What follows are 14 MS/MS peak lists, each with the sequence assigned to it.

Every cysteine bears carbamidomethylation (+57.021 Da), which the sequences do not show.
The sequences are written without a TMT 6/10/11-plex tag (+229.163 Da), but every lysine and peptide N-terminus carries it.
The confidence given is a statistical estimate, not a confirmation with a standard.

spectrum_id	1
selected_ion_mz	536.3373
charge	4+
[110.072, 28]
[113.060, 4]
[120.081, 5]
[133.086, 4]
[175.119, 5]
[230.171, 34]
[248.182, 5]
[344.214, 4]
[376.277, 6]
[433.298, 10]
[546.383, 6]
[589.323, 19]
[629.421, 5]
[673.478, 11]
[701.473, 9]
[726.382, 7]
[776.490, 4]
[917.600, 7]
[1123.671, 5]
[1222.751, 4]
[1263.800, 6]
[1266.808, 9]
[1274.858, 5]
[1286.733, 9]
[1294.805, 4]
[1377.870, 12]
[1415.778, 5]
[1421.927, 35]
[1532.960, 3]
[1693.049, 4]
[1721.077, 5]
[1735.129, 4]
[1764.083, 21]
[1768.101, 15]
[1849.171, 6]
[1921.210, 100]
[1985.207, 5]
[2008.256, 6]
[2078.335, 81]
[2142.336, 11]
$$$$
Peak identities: y1 (376.277), y2 (433.298), y3 (546.383), b1 (344.214), b2 (701.473), y4-CH4SO (629.421), y5-CH4SO (776.490), y8-CH4SO (1377.870), y9-CH4SO (1735.129), b7-CH4SO (1532.960), a2 (673.478), precursor (2142.336), imm. F (120.081), whole tag (230.171)
Candidates:
1. NKPFKFM[Oxidation]LGK: 90%
Formula: C90[13C]16H172N18[15N]4O21S
Calculated monoisotopic mass: 2141.3206 Da
Backbone bonds with an ion: 5 of 9
Neutral mass: 2141.320 Da

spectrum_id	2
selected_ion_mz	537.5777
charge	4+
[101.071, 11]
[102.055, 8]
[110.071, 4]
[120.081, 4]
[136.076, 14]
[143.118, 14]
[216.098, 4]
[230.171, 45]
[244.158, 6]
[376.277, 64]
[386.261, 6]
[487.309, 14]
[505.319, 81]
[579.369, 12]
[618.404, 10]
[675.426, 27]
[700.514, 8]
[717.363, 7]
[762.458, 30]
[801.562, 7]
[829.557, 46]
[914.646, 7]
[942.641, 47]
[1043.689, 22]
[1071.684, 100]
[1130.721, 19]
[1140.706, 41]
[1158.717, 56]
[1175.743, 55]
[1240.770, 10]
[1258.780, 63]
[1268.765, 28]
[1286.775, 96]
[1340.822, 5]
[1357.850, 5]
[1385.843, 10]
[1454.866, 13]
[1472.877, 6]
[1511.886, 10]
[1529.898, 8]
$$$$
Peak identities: y1 (376.277), y2 (505.319), y3 (618.404), y4 (675.426), y5 (762.458), b2 (700.514), b3 (829.557), b4 (942.641), b5 (1071.684), b6 (1158.717), b7 (1286.775), b8 (1385.843), b9 (1472.877), b10 (1529.898), y2-H2O (487.309), y2-H2O^2 (244.158), b6-H2O (1140.706), b7-H2O (1268.765), b9-H2O (1454.866), b10-H2O (1511.886), a3 (801.562), a4 (914.646), a5 (1043.689), a6 (1130.721), a7 (1258.780), a8 (1357.850), internal-SQ (216.098), imm. Q (101.071), imm. E (102.055), whole tag (230.171)
Candidates:
1. LKELESQVSGLEK: 99%
Formula: C87[13C]12H170N19[15N]3O29
Calculated monoisotopic mass: 2146.2818 Da
Backbone bonds with an ion: 11 of 12
Taxon: Homo sapiens
Neutral mass: 2146.282 Da

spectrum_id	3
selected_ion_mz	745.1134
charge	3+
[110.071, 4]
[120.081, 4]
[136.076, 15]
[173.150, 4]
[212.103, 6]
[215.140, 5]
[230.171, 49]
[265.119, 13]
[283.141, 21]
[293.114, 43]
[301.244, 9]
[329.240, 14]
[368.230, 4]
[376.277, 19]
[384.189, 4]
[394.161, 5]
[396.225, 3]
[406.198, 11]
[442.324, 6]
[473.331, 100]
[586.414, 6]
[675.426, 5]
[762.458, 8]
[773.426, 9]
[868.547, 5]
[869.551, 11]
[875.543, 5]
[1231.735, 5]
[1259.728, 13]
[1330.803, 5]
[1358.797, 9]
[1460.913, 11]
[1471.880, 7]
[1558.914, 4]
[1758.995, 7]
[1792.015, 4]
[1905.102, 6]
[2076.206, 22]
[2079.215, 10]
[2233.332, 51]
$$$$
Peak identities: y1 (376.277), y4 (675.426), y5 (762.458), y6 (875.543), y9 (1460.913), y12 (1792.015), y13 (1905.102), b1 (329.240), b2 (442.324), b5 (773.426), b7 (1259.728), b8 (1358.797), b9 (1471.880), b10 (1558.914), b12 (1758.995), a1 (301.244), a7 (1231.735), a8 (1330.803), precursor (2233.332), whole tag (230.171)
Candidates:
1. VLSEDKEVLSAEVK: 99%
Formula: C91[13C]12H176N19[15N]3O31
Calculated monoisotopic mass: 2232.3185 Da
Backbone bonds with an ion: 9 of 13
Taxon: Homo sapiens
Neutral mass: 2232.318 Da

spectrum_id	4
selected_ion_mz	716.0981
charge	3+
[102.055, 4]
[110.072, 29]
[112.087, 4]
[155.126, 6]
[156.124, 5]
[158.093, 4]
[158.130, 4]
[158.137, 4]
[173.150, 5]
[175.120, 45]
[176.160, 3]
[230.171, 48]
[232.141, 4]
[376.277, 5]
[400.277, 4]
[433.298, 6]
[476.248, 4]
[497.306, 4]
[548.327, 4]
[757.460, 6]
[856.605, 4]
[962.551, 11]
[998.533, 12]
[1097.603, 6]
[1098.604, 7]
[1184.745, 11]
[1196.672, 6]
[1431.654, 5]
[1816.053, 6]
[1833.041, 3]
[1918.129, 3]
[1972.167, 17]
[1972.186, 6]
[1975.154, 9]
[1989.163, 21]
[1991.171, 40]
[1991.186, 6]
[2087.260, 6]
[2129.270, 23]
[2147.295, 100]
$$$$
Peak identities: y1 (175.120), y4 (476.248), y6 (962.551), b2 (400.277), b4 (856.605), b7 (1184.745), b12 (1972.167), y1-NH3 (158.093), imm. E (102.055), imm. R-NH3 (112.087), whole tag (230.171)
Candidates:
1. GLVKVNDKEVSDR: 90%
Formula: C85[13C]12H167N22[15N]3O28
Calculated monoisotopic mass: 2145.2726 Da
Backbone bonds with an ion: 5 of 12
Taxon: Homo sapiens
Neutral mass: 2145.272 Da

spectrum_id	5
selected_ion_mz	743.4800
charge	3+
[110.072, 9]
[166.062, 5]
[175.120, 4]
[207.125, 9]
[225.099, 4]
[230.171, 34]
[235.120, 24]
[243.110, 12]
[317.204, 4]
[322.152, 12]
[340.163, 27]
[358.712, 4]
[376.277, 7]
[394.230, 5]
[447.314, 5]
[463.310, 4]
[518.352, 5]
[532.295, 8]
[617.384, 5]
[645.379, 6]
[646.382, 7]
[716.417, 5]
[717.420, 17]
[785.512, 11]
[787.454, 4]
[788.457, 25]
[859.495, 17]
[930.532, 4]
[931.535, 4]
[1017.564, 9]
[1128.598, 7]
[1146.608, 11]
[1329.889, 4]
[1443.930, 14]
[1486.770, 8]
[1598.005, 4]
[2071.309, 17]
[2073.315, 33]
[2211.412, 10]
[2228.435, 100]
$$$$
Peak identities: y1 (376.277), y2 (447.314), y3 (518.352), y6 (785.512), b1 (317.204), b6 (1329.889), b7 (1443.930), b9 (1598.005), precursor (2228.435), whole tag (230.171)
Candidates:
1. SQAVKKNPGIAAK: 90%
Formula: C89[13C]16H182N22[15N]4O25
Calculated monoisotopic mass: 2227.4188 Da
Backbone bonds with an ion: 7 of 12
Taxon: Homo sapiens
Neutral mass: 2227.418 Da

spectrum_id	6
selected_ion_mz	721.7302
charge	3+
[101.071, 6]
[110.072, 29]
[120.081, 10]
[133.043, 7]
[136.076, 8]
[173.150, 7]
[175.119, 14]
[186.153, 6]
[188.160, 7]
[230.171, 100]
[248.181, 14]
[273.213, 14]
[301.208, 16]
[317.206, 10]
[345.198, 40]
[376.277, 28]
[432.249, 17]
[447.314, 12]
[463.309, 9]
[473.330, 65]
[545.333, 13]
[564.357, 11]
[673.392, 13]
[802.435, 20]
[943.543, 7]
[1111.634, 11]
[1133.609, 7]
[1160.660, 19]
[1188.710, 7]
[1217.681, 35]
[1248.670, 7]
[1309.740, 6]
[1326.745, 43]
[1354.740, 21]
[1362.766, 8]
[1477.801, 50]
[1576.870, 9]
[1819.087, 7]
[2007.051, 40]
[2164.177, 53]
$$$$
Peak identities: y1 (175.119), y9 (1248.670), b1 (301.208), b2 (432.249), b3 (545.333), b4 (673.392), b5 (802.435), a1 (273.213), imm. Q (101.071), imm. C(cam) (133.043), whole tag (230.171)
Candidates:
1. AMLQEIANQKGVSCR: 90%
Formula: C85[13C]8H161N25[15N]2O27S2
Calculated monoisotopic mass: 2162.1706 Da
Backbone bonds with an ion: 7 of 14
Taxon: Homo sapiens
Neutral mass: 2162.169 Da

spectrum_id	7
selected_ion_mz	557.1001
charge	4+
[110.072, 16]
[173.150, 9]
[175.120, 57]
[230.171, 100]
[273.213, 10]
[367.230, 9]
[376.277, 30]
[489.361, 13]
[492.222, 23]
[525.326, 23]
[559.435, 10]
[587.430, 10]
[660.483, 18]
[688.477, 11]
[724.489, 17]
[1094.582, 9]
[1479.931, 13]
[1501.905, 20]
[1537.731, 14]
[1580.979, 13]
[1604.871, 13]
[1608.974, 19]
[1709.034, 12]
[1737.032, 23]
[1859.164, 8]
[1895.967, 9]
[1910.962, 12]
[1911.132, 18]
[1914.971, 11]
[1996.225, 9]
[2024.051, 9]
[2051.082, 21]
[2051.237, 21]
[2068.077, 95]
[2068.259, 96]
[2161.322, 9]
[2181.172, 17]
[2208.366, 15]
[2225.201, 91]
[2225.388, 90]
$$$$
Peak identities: y1 (376.277), y2 (489.361), y9 (1501.905), y10 (1859.164), b1 (367.230), b2 (724.489), b7 (1479.931), b8 (1608.974), b9 (1737.032), a8 (1580.979), a9 (1709.034), precursor (2225.388), imm. H (110.072), whole tag (230.171)
Candidates:
1. HKPKATEEQLK: 99%
Formula: C89[13C]16H177N21[15N]4O26
Calculated monoisotopic mass: 2224.3715 Da
Backbone bonds with an ion: 6 of 10
Taxon: Bos taurus
Neutral mass: 2224.371 Da

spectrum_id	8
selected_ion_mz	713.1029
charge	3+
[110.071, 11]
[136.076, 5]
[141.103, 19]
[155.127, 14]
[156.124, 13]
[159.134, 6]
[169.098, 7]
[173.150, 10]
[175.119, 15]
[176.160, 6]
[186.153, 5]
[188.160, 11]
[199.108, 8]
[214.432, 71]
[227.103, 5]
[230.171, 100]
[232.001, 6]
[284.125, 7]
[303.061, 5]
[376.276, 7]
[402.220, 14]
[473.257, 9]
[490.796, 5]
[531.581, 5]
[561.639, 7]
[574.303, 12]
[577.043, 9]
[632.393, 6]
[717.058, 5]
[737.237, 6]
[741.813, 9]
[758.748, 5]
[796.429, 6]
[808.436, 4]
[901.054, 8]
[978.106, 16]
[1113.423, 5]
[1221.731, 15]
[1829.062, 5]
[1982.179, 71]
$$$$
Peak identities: y1 (175.119), b4^2 (490.796), b6 (1221.731), imm. Y (136.076), whole tag (230.171)
Candidates:
1. KYTELQLEAAKR: 90%
Formula: C88[13C]12H168N21[15N]3O26
Calculated monoisotopic mass: 2136.2875 Da
Backbone bonds with an ion: 3 of 11
Taxon: Homo sapiens
Neutral mass: 2136.287 Da

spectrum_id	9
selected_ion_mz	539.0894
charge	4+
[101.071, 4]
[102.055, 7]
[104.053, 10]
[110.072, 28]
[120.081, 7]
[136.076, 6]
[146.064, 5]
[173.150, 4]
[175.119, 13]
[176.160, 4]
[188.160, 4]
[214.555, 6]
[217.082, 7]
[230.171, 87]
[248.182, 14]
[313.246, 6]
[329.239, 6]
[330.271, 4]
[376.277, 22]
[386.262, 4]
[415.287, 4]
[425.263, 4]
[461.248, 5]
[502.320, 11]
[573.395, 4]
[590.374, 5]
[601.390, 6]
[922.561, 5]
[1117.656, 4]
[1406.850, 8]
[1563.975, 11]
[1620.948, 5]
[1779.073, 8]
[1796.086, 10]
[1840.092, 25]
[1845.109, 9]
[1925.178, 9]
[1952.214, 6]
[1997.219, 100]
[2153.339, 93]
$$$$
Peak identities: y1 (376.277), y3 (590.374), b1 (329.239), b7 (1563.975), precursor (2153.339), imm. E (102.055), imm. Y (136.076), whole tag (230.171)
Candidates:
1. VLKEYKDVDK: 90%
Formula: C88[13C]16H173N17[15N]4O26
Calculated monoisotopic mass: 2152.3279 Da
Backbone bonds with an ion: 3 of 9
Taxon: Homo sapiens
Neutral mass: 2152.328 Da

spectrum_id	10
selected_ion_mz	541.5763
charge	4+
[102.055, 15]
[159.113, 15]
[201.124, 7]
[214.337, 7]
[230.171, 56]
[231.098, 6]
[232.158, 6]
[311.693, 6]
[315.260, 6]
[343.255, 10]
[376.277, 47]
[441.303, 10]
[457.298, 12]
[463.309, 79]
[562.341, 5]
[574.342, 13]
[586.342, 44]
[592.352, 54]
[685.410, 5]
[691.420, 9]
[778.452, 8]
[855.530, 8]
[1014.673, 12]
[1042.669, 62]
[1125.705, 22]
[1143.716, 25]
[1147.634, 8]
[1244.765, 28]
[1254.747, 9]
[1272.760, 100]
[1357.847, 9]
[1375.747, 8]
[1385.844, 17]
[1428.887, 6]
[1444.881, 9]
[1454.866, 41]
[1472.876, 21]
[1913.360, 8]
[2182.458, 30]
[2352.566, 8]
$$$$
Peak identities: y1 (376.277), y2 (463.309), y2^2 (232.158), y3 (592.352), y4 (691.420), y5 (778.452), b1 (343.255), b2 (457.298), b3 (586.342), b4 (685.410), b5 (1042.669), b6 (1143.716), b7 (1272.760), b8 (1385.844), b9 (1472.876), y3-H2O (574.342), b6-H2O (1125.705), b7-H2O (1254.747), b9-H2O (1454.866), a1 (315.260), a5 (1014.673), a7 (1244.765), a8 (1357.847), a9 (1444.881), internal-IS (201.124), internal-TE (231.098), imm. E (102.055), whole tag (230.171)
Candidates:
1. INEVKTEISVESK: 99%
Formula: C87[13C]12H170N19[15N]3O30
Calculated monoisotopic mass: 2162.2767 Da
Backbone bonds with an ion: 12 of 12
Taxon: Homo sapiens
Neutral mass: 2162.276 Da

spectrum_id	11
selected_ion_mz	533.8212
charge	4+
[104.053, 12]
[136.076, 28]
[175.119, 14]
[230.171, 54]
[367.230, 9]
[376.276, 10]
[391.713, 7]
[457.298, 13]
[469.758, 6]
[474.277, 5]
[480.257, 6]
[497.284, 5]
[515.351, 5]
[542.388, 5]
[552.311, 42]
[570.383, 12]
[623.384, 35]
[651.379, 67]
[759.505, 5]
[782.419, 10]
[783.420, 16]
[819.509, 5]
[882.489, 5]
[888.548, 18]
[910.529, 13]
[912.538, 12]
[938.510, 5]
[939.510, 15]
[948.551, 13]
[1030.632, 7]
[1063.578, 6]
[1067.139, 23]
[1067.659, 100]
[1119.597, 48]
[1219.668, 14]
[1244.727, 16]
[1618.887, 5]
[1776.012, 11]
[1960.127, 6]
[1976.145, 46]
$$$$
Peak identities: y1 (376.276), y4 (759.505), y5 (888.548), b5 (1030.632), b7 (1244.727), y2-NH3 (515.351), whole tag (230.171)
Candidates:
1. ESLKNVDENIRK: 90%
Formula: C84[13C]12H165N22[15N]3O28
Calculated monoisotopic mass: 2131.2570 Da
Backbone bonds with an ion: 4 of 11
Taxon: Homo sapiens
Neutral mass: 2131.256 Da

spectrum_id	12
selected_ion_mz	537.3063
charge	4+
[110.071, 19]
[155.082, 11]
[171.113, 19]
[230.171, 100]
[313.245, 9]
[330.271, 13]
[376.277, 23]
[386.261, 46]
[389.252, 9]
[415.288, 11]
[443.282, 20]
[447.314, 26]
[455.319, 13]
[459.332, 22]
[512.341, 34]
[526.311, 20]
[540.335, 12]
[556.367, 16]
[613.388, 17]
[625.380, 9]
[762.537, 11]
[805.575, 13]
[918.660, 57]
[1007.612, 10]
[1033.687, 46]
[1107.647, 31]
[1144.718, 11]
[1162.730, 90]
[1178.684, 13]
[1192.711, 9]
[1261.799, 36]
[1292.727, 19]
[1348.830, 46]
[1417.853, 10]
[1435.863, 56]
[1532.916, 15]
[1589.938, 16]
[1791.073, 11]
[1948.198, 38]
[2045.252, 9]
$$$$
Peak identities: y3 (389.252), y4 (526.311), y5 (625.380), b5 (1107.647), b6 (1178.684), b7 (1292.727), imm. H (110.071), whole tag (230.171)
Candidates:
1. EIYKDANTQVHTLR: 90%
Formula: C89[13C]8H158N24[15N]2O28
Calculated monoisotopic mass: 2145.1948 Da
Backbone bonds with an ion: 6 of 13
Taxon: Homo sapiens
Neutral mass: 2145.196 Da

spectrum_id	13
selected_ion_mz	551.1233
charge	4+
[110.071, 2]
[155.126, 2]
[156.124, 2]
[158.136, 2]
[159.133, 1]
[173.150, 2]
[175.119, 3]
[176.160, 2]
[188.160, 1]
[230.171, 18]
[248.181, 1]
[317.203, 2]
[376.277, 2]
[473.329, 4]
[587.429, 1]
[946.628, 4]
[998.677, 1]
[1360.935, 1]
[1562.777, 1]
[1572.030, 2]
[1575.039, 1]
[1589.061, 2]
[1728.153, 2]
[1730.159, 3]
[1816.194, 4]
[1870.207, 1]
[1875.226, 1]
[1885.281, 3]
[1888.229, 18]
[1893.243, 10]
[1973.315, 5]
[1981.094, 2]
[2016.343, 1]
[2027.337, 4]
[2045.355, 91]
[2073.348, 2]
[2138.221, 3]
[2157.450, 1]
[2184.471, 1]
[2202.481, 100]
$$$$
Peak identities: y1 (376.277), y2 (473.329), y5 (998.677), b1 (587.429), whole tag (230.171)
Candidates:
1. KATKSPAKPK: 90%
Formula: C87[13C]20H186N19[15N]5O23
Calculated monoisotopic mass: 2200.4645 Da
Backbone bonds with an ion: 4 of 9
Taxon: Homo sapiens
Neutral mass: 2200.464 Da

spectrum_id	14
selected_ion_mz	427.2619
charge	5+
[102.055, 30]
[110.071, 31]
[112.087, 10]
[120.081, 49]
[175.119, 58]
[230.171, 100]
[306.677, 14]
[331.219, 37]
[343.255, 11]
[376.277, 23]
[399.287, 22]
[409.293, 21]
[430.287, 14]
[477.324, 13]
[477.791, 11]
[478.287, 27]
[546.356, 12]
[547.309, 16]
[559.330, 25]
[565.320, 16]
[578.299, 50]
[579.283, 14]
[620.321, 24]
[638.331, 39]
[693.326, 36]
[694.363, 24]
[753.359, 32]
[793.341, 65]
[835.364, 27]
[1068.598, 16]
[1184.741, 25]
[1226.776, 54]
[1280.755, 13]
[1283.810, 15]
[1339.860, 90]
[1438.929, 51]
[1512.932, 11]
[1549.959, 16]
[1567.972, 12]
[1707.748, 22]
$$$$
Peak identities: y1 (175.119), y6 (1226.776), y7 (1339.860), y8 (1438.929), y9 (1567.972), b1 (331.219), b2 (478.287), b3 (565.320), b4 (694.363), y9-H2O (1549.959), b3-H2O (547.309), imm. E (102.055), imm. H (110.071), imm. R-NH3 (112.087), imm. F (120.081), whole tag (230.171)
Candidates:
1. TFSEVLAEKKHR: 99%
Formula: C88[13C]12H165N22[15N]3O25
Calculated monoisotopic mass: 2131.2722 Da
Backbone bonds with an ion: 7 of 11
Taxon: Homo sapiens
Neutral mass: 2131.273 Da

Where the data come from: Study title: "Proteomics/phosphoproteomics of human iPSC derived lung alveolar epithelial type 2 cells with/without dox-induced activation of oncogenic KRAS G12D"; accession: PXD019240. Sample organism: Homo sapiens. Protease: trypsin. Spectra were acquired on Q Exactive HF-X. Charge deconvolution was applied to those fragments whose charge was readable.